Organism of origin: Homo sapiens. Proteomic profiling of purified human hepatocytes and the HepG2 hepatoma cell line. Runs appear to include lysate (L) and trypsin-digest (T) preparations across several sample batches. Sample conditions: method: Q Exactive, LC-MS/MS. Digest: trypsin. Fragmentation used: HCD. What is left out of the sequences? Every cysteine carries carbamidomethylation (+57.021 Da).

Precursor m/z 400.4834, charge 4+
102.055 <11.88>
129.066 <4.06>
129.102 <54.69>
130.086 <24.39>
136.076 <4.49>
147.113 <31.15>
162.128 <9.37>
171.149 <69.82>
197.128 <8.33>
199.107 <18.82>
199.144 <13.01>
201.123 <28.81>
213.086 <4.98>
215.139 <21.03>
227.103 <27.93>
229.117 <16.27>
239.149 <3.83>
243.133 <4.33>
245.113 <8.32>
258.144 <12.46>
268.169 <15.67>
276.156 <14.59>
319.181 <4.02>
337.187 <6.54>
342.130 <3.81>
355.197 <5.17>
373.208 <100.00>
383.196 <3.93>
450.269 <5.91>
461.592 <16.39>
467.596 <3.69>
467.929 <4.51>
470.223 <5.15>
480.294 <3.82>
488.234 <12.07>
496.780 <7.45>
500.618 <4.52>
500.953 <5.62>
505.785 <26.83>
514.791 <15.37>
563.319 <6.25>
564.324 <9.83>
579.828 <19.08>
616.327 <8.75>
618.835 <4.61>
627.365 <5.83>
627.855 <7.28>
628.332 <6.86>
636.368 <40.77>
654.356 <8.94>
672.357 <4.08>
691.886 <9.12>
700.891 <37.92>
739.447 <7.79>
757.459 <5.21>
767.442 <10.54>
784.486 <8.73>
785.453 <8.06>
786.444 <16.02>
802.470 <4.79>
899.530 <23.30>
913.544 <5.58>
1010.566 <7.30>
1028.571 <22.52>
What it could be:
1. VVEIVRSSLKDPEK (firm, 99%)
Molecular formula: C70H123N19O23; Explained intensity: 67%; Bond coverage: 9 of 13; Order not shown by the fragments: V5-L9
Peak assignments: 102.055 (immonium E) | 129.102 (y1-H2O) | 130.086 (y1-NH3) | 147.113 (y1) | 171.149 (a2) | 199.107 (PE-CO internal) | 199.144 (b2) | 201.123 (SL internal) | 213.086 (DP internal) | 215.139 (EI-CO internal) | 227.103 (PE internal) | 229.117 (VE internal) | 243.133 (EI internal) | 258.144 (y2-H2O) | 276.156 (y2) | 342.130 (DPE internal) | 355.197 (y3-H2O) | 373.208 (y3) | 467.596 (y12+++) | 467.929 (y12+++ 13C) | 470.223 (y4-H2O) | 488.234 (y4) | 500.618 (y13+++) | 500.953 (y13+++ 13C) | 579.828 (y10++) | 616.327 (y5) | 627.365 (y11-H2O++) | 627.855 (y11-NH3++) | 636.368 (y11++) | 691.886 (y12-H2O++) | 700.891 (y12++)